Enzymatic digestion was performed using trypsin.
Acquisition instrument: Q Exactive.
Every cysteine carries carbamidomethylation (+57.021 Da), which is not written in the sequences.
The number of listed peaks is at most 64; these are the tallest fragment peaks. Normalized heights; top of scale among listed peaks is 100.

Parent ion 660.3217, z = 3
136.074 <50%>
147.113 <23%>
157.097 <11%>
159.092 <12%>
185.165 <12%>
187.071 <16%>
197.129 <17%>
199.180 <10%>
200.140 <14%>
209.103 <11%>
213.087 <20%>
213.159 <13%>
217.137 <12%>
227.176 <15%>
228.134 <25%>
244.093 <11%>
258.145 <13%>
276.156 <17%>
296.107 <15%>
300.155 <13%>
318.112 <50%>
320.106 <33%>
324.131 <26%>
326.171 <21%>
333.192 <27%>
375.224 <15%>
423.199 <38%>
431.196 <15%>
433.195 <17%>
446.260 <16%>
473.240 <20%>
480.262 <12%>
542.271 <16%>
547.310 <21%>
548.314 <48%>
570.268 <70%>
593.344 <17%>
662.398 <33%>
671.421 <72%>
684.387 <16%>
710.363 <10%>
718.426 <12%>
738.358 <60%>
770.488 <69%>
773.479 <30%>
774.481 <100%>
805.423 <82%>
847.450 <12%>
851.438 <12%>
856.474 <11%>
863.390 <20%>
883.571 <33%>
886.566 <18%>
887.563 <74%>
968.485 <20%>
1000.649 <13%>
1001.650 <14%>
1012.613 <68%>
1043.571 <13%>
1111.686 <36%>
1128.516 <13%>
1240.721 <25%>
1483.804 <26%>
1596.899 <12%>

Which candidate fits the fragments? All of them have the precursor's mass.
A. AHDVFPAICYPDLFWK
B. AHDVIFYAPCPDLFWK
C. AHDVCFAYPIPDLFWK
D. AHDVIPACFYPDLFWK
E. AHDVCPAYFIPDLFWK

A
Ion types: b and y; matched: 13 for A, 8 for B, 8 for C, 9 for D and 8 for E.

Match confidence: 99%
Ions assigned: y1 at 147.113, y2 at 333.192, y3 at 480.262, y4 at 593.344, y6 at 805.423, y7 at 968.485, y8 at 1128.516, b2 at 209.103, b3 at 324.131, b4 at 423.199, b5 at 570.268, b7 at 738.358, b8 at 851.438, a5 at 542.271, a7 at 710.363, int(PDL) at 326.171, int(PDLF) at 473.240, Imm-Y at 136.074, Imm-W at 159.092
Probable co-eluting peptide: ADMLIILTAVEK (2+), giving b2 at 187.071, y2 at 276.156, b3 at 318.112, y3 at 375.224, b4 at 431.196, y4 at 446.260, y5 at 547.310, y7 at 773.479, y8 at 886.566